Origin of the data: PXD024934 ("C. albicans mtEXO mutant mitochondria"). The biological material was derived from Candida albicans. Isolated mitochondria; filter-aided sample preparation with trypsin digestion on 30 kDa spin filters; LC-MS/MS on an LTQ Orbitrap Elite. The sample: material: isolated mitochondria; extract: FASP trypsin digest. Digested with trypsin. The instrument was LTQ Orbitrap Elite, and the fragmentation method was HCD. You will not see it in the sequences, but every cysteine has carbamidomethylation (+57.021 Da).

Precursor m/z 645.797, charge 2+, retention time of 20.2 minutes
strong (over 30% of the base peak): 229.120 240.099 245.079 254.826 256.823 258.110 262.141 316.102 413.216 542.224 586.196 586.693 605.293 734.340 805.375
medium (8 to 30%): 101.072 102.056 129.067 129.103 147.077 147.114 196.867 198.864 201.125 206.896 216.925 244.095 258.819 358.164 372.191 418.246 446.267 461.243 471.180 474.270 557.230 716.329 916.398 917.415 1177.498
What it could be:
1. LDEQAEGSAQDK (99%)
Modified residues: none; Chemical formula: C51H83N15O24; Share of listed intensity explained: 54%; Bonds covered: 9 of 11; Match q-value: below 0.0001; Protein: Mis12p (MIS12, A0A1D8PRL4); Order not fixed by the main ion series: G7-S8, A9-Q10
Marked peaks: 147.11 y1, 262.14 y2, 461.24 y4, 605.29 y6, 734.34 y7, 805.38 y8, 1177.50 y11, 229.12 b2, 358.16 b3, 129.10 y1-H2O, 372.19 y3-H2O, 716.33 y7-H2O, 201.13 a2, 240.10 internal EQ-H2O, 244.10 internal QD, 245.08 internal DE, 258.11 internal EQ, 101.07 imm Q, 102.06 imm E